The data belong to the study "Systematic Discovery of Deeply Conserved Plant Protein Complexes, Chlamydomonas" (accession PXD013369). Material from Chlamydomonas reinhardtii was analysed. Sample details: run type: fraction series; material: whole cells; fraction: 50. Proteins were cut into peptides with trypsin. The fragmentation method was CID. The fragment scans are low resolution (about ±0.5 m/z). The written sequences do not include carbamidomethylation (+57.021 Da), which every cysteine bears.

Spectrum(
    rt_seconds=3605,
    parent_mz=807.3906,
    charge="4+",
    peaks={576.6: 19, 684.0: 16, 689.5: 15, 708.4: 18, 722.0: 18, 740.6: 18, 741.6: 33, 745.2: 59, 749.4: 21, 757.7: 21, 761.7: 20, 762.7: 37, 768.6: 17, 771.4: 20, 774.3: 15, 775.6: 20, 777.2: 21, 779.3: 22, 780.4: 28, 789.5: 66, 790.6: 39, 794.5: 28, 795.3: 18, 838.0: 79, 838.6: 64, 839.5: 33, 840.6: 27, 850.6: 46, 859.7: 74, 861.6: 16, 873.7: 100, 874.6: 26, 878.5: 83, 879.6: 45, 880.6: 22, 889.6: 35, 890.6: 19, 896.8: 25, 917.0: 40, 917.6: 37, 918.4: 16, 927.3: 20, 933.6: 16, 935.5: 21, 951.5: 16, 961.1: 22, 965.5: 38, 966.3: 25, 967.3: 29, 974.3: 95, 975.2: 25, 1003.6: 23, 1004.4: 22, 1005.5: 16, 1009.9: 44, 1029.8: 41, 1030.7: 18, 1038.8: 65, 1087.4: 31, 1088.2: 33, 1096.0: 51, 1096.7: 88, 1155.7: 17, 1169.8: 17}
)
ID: TVKPDFSNFDENSAWPYLLDEFVDHIK, 0.90
Molecular formula: C150H212N34O46
Theoretical neutral mass: 3225.5295 Da
Precursor mass error: +1.2 ppm
Explained intensity: 27%
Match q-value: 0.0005
Observed mass: 3225.533 Da
Stretches of unproven order: T1-S7, W15-K27
What each peak is: b13^2+ 741.6; b7 775.6; b14^2+ 777.2; y13^2+ 838.0; y14^2+ 873.7; b8 889.6; b8 iso1 890.6; y15^2+ 917.0; y16^2+ 974.3; y17^2+ 1038.8; y18^2+ 1096.0; y19^2+ 1169.8